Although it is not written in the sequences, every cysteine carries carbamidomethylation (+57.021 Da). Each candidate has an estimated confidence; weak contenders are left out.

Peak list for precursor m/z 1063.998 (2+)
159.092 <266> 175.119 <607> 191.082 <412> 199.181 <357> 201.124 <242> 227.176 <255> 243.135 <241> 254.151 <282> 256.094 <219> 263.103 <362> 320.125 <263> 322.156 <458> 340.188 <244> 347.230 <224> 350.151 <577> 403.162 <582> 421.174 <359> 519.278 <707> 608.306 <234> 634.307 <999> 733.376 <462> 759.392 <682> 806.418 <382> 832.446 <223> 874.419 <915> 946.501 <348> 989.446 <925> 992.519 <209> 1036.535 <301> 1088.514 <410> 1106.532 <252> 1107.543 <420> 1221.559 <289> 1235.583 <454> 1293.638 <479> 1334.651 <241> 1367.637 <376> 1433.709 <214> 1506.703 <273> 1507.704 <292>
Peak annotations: y9 (989.45), y8 (874.42), y7 (759.39), y1 (175.12), b2 (350.15), a2 (322.16), y11 (1235.58), y10 (1088.51), y14 isotope (1507.70), y14 (1506.70), W immonium (159.09), y12 (1334.65)
Interpretation: YWASLGDVFVN(deam)DAFGTAHR
Assignment confidence: 99%
Runners-up: none
Modifications: deamidation on N11; Formula: C98H135N25O29; Calculated mass: 2125.9858 Da; Share of listed intensity explained: 38%

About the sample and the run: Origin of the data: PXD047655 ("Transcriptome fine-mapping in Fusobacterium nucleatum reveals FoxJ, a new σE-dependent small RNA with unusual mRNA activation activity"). The sample derives from Fusobacterium nucleatum subsp. nucleatum ATCC 23726. Sample details: strain: ATCC 23726; material: cells; genome: NZ_CP028109.1. The digestion used trypsin. Instrument and fragmentation method: Orbitrap Fusion, HCD.